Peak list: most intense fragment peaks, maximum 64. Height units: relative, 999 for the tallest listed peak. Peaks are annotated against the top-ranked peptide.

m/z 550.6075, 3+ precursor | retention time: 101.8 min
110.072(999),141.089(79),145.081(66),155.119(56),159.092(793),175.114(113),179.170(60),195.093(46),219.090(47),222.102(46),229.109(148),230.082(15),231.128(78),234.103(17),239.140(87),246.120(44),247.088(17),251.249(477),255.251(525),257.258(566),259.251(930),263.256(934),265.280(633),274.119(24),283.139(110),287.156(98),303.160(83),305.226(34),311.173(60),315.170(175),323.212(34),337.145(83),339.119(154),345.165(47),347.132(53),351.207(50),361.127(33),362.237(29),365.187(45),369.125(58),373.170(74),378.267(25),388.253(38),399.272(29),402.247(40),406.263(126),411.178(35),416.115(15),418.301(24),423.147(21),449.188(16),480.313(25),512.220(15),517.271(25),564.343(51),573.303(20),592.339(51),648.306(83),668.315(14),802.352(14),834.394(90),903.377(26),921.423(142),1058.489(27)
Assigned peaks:
110.072 → immonium H
159.092 → immonium W
378.267 → a1
402.247 → y3
406.263 → b1
411.178 → WHS internal
517.271 → y4
564.343 → a2
592.339 → b2
648.306 → y5
834.394 → y6
921.423 → y7
1058.489 → y8
Leading candidate: [TMTpro]-TWHSWMDNIR
Conf.: 0.99
Modifications: a TMTpro tag on the N-terminus | Chemical formula: C68[13C]7H109N19[15N]2O19S | Monoisotopic mass: 1648.8105 Da | Explained intensity: 28% | Backbone bonds with an ion: 7 of 9 | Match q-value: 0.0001 | Measured neutral mass: 1648.801 Da

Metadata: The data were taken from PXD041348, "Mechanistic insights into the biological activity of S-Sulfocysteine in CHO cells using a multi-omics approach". Organism: Cricetulus griseus. Digested with trypsin. Mass spectrometer used: timsTOF Pro.